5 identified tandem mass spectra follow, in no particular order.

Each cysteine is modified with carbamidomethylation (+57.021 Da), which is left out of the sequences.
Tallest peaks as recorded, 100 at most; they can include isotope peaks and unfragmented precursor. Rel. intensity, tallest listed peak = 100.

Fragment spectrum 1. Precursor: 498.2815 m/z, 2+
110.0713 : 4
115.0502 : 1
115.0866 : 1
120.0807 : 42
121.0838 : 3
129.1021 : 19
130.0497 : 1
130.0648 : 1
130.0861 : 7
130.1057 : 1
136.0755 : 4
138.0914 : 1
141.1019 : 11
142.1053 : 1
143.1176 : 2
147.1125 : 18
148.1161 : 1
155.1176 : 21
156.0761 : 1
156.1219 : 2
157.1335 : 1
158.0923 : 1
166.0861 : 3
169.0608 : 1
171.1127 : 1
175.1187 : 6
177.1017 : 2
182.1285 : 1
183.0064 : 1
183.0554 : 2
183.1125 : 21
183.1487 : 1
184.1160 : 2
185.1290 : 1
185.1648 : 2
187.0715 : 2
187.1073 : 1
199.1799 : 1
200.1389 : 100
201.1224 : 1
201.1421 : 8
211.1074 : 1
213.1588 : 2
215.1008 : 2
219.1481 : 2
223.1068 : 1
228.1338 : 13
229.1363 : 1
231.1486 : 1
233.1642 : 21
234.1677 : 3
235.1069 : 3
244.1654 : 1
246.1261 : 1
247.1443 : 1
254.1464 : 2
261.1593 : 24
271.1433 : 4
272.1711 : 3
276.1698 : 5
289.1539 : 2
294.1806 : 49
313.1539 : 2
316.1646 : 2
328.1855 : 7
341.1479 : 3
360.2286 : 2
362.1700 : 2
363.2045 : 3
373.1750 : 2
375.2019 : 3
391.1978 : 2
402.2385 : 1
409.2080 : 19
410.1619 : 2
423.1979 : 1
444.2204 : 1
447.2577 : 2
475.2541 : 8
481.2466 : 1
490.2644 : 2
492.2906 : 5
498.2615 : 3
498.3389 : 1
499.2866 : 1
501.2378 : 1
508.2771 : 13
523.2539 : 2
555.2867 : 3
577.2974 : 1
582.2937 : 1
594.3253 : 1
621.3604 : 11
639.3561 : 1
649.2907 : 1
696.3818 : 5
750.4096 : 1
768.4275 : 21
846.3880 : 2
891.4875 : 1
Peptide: NIFLVDFK
ID confidence: 0.99
Annotation:
* 200.1389 = a2
* 294.1806 = y2
* 120.0807 = F immonium
* 261.1593 = int(IF)
* 768.4275 = y6
* 233.1642 = int(IF-CO)
* 129.1021 = y1-H2O
* 409.2080 = y3
* 147.1125 = y1
* 508.2771 = y4
* 228.1338 = b2
* 621.3604 = y5
* 201.1421 = a2 13C
* 475.2541 = int(FLVD)
* 328.1855 = int(LVD)
* 130.0861 = y1-NH3
* 276.1698 = y2-H2O
* 375.2019 = b3
* 234.1677 = int(IF-CO) 13C
* 121.0838 = F immonium 13C
* 185.1648 = int(LV-CO)
* 213.1588 = int(LV)
* 362.1700 = int(VDF)
* 391.1978 = y3-H2O
* 215.1008 = int(VD)
* 490.2644 = y4-H2O
* 360.2286 = int(FLV)
* 211.1074 = b2-NH3
* 229.1363 = b2 13C
* 148.1161 = y1 13C
* 246.1261 = y4-NH3(2+)
* 750.4096 = y6-H2O
* 187.1073 = int(VD-CO)

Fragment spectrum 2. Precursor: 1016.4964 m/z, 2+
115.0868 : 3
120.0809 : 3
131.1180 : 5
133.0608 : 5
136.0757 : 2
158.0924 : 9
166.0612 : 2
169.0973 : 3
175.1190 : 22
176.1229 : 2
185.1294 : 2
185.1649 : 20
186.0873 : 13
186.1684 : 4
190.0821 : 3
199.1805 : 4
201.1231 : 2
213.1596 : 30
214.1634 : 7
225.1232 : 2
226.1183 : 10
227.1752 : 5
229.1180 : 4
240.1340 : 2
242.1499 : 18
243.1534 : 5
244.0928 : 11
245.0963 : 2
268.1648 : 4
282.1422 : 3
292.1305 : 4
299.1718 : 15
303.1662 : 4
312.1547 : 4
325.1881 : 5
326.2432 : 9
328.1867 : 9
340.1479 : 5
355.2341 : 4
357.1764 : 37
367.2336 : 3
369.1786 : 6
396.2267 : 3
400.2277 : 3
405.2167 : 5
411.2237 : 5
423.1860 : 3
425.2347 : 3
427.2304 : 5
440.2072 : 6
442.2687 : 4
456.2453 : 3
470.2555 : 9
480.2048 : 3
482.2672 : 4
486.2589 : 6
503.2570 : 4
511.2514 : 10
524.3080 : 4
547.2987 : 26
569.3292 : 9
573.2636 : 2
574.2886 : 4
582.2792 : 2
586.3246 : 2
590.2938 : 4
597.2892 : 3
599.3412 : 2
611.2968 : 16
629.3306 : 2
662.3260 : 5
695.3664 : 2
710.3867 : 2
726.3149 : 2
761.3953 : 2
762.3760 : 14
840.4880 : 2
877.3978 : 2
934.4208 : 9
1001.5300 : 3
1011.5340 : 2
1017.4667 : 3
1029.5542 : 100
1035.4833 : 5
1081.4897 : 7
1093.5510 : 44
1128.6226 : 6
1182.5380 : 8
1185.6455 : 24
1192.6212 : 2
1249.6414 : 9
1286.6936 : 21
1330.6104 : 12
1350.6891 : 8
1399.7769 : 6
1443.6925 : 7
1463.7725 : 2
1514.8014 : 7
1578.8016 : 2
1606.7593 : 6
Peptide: NALQYLFTFGDTSANVDR
ID confidence: 0.99
Annotation:
* 175.1190 = y1
* 299.1718 = b3
* 762.3760 = y7
* 186.0873 = b2
* 934.4208 = y9
* 158.0924 = a2
* 1182.5380 = y11
* 1081.4897 = y10
* 427.2304 = b4
* 590.2938 = b5
* 503.2570 = y4
* 574.2886 = y5
* 282.1422 = b3-NH3
* 120.0809 = F immonium
* 877.3978 = y8
* 136.0757 = Y immonium
* 176.1229 = y1 13C
* 573.2636 = b5-NH3

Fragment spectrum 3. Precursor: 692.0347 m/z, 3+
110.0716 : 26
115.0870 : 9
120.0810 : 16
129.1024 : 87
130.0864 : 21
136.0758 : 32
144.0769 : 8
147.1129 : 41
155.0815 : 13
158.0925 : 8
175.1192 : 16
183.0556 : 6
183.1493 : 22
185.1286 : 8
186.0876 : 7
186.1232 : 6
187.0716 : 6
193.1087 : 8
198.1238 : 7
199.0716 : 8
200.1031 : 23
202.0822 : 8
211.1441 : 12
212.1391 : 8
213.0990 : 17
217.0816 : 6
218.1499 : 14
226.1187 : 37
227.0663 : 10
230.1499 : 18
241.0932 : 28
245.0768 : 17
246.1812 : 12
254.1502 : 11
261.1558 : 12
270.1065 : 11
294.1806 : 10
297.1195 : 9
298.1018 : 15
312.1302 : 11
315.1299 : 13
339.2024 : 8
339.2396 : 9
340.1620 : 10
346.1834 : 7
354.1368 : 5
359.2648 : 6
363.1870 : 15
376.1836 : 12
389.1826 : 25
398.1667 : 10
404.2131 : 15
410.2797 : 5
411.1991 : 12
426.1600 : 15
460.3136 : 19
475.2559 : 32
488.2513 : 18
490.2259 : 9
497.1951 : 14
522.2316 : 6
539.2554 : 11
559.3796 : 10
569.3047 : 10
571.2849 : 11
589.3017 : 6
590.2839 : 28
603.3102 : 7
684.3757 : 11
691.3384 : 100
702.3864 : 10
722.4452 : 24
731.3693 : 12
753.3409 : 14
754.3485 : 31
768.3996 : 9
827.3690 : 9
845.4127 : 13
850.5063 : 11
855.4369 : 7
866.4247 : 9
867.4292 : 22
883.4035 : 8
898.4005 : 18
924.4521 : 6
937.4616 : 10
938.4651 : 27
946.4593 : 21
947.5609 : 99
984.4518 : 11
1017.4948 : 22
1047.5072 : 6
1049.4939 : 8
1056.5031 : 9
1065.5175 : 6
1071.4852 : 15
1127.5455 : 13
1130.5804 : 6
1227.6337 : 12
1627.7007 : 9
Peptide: KTPGANAQSSNAPQYVTLVK
ID confidence: 0.99
Annotation:
* 947.5609 = y8
* 129.1024 = y1-H2O
* 147.1129 = y1
* 226.1187 = int(PGA)
* 136.0758 = Y immonium
* 389.1826 = int(PQY)
* 722.4452 = y6
* 130.0864 = y1-NH3
* 460.3136 = y4
* 488.2513 = int(PQYV)
* 230.1499 = b2
* 1127.5455 = b12
* 411.1991 = int(NAPQ)
* 246.1812 = y2
* 539.2554 = int(PGANAQ)
* 850.5063 = y7
* 340.1620 = int(PGAN)
* 702.3864 = int(PQYVTL)
* 569.3047 = b6
* 559.3796 = y5
* 1056.5031 = b11
* 768.3996 = b8
* 212.1391 = b2-H2O
* 855.4369 = b9
* 589.3017 = int(PQYVT)
* 359.2648 = y3
* 924.4521 = b10-H2O

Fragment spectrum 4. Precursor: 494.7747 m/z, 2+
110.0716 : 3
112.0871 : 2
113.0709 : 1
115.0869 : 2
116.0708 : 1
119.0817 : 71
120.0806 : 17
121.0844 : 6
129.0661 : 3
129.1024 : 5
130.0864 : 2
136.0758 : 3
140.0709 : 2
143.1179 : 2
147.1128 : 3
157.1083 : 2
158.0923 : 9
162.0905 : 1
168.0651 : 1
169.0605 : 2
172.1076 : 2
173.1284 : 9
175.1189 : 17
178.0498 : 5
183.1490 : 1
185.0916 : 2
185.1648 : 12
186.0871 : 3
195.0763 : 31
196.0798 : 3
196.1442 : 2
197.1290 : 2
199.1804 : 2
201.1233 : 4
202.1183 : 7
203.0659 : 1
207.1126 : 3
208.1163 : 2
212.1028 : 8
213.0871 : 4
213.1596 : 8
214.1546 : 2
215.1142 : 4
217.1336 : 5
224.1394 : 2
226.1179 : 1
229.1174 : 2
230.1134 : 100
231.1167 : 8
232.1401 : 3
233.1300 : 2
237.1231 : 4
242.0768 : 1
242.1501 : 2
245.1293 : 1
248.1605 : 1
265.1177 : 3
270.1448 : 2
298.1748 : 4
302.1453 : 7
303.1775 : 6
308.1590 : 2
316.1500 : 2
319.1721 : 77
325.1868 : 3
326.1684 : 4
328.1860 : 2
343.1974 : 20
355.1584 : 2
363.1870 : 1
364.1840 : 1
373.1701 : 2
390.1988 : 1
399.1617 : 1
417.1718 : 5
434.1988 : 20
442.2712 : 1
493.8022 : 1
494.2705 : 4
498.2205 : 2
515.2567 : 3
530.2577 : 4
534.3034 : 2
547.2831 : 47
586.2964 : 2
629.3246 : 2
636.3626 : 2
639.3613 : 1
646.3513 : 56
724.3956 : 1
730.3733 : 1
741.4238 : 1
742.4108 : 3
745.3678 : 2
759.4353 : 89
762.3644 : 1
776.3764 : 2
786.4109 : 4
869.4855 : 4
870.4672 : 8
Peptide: TQLVLDSGR
ID confidence: 0.99
Annotation:
* 230.1134 = b2
* 759.4353 = y7
* 319.1721 = y3
* 646.3513 = y6
* 547.2831 = y5
* 343.1974 = b3
* 434.1988 = y4
* 175.1189 = y1
* 185.1648 = int(LV-CO)
* 158.0923 = y1-NH3
* 212.1028 = b2-H2O
* 870.4672 = y8-NH3
* 213.1596 = int(LV)
* 231.1167 = b2 13C
* 202.1183 = a2
* 302.1453 = y3-NH3
* 417.1718 = y4-NH3
* 530.2577 = y5-NH3
* 215.1142 = y2-NH3
* 213.0871 = b2-NH3
* 869.4855 = y8-H2O
* 326.1684 = b3-NH3
* 201.1233 = int(LD-CO)
* 232.1401 = y2
* 742.4108 = y7-NH3
* 325.1868 = b3-H2O
* 112.0871 = R-NH3 immonium
* 214.1546 = int(QL-CO)
* 328.1860 = int(VLD)
* 629.3246 = y6-NH3
* 229.1174 = int(LD)
* 157.1083 = y1-H2O
* 316.1500 = int(LDS)
* 373.1701 = int(LDSG)
* 242.1501 = int(QL)
* 741.4238 = y7-H2O
* 203.0659 = int(DS)

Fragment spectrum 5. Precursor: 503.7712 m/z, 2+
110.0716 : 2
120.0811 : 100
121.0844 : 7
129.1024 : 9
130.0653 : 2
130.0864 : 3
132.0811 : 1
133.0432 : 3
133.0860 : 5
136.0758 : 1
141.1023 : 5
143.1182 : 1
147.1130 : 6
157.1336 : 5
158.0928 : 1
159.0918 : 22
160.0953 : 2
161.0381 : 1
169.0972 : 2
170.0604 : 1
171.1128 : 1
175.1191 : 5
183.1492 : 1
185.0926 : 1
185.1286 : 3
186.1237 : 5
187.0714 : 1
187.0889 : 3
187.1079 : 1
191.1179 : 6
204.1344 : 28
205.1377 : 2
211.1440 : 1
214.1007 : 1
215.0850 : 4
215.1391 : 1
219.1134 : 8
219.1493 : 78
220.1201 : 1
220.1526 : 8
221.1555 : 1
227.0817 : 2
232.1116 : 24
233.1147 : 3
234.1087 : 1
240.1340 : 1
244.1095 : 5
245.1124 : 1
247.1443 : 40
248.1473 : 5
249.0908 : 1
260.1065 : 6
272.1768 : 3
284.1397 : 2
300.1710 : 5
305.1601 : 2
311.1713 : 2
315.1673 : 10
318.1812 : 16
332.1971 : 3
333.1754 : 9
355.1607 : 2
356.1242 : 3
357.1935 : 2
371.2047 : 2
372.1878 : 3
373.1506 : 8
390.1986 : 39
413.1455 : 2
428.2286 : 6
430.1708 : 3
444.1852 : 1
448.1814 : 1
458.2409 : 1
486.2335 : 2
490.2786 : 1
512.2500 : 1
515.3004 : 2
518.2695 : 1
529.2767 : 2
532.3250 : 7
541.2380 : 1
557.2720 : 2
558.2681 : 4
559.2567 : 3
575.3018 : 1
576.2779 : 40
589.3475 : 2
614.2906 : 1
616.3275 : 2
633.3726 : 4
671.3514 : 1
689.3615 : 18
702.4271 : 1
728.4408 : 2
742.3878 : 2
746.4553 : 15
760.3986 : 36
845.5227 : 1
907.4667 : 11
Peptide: VFALWGEGK
ID confidence: 0.99
Annotation:
* 120.0811 = F immonium
* 219.1493 = a2
* 576.2779 = y5
* 247.1443 = b2
* 390.1986 = y4
* 760.3986 = y7
* 204.1344 = y2
* 159.0918 = W immonium
* 689.3615 = y6
* 318.1812 = b3
* 907.4667 = y8
* 315.1673 = y3-H2O
* 333.1754 = y3
* 129.1024 = y1-H2O
* 220.1526 = a2 13C
* 373.1506 = int(WGE)
* 219.1134 = int(FA)
* 121.0844 = F immonium 13C
* 428.2286 = int(ALWG)
* 191.1179 = int(FA-CO)
* 147.1130 = y1
* 300.1710 = b3-H2O
* 244.1095 = int(WG)
* 186.1237 = y2-H2O
* 248.1473 = b2 13C
* 157.1336 = int(AL-CO)
* 558.2681 = y5-H2O
* 372.1878 = y4-H2O
* 187.0889 = y4-NH3(2+)
* 332.1971 = int(FAL)
* 430.1708 = int(WGEG)
* 559.2567 = y5-NH3
* 130.0864 = y1-NH3
* 185.1286 = int(AL)
* 205.1377 = y2 13C
* 160.0953 = W immonium 13C
* 742.3878 = y7-H2O
* 371.2047 = int(ALW)
* 357.1935 = int(LWG)
* 486.2335 = int(LWGE)
* 187.0714 = int(GE)
* 187.1079 = y2-NH3
* 245.1124 = int(WG) 13C
* 671.3514 = y6-H2O
* 221.1555 = a2 13C2

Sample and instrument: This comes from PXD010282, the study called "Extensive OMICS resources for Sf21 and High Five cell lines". Species listed for the study: Spodoptera frugiperda and Trichoplusia ni. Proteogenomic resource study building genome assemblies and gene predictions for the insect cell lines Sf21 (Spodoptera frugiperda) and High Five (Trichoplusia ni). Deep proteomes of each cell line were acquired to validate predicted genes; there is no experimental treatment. Digestion protease: trypsin. Processing: isotope clusters collapsed and converted to charge 1; other peaks left as measured.